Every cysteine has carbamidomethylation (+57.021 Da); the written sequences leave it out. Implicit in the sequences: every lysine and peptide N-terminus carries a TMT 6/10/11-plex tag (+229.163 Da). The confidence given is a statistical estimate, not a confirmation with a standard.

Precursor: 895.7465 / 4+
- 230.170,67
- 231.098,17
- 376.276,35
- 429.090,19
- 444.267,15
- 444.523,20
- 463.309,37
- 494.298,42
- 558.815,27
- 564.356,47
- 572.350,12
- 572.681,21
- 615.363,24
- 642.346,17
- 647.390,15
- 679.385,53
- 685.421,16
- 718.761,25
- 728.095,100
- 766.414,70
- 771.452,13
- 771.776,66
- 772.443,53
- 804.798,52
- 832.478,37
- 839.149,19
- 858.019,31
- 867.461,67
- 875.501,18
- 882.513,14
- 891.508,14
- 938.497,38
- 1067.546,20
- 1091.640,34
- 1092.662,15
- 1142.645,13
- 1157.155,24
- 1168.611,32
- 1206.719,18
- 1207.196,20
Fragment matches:
376.276	y1
463.309	y2
564.356	y3
679.385	y4
766.414	y5
867.461	y6
938.497	y7
1067.546	y8
494.298	b5^2+
558.815	b6^2+
615.363	b7^2+
858.019	b10^2+
572.350	b10^3+
647.390	b12^3+
1091.640	b14^2+
728.095	b14^3+
1157.155	b15^2+
771.776	b15^3+
804.798	b16^3+
231.098	internal TE
230.170	cleaved tag
572.681	b10^3+ isotope
Possible sequences:
1. KEVGDELGAKPQLEMVTEATSDTSK (0.99)
PTMs: only the fixed ones; Theoretical neutral mass: 3578.9525 Da; Share of listed intensity explained: 70%; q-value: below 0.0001; Protein match: Lon protease homolog, mitochondrial (Lonp1, Q924S5); Location: 234-258; Organism: Rattus norvegicus; Measured neutral mass: 3578.957 Da

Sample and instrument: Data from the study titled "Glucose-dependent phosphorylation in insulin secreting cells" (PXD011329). The analysed material came from Rattus norvegicus. Conditions of this sample: strain: INS-1E; material: cell lysate; medium: Krebs-Ringer bicarbonate HEPES buffer; multiplexed conditions: high glucose 16.7 mM and low glucose 2.5 mM at 5, 30 and 60 min. The digest was prepared with trypsin. Data were collected on LTQ Orbitrap Elite.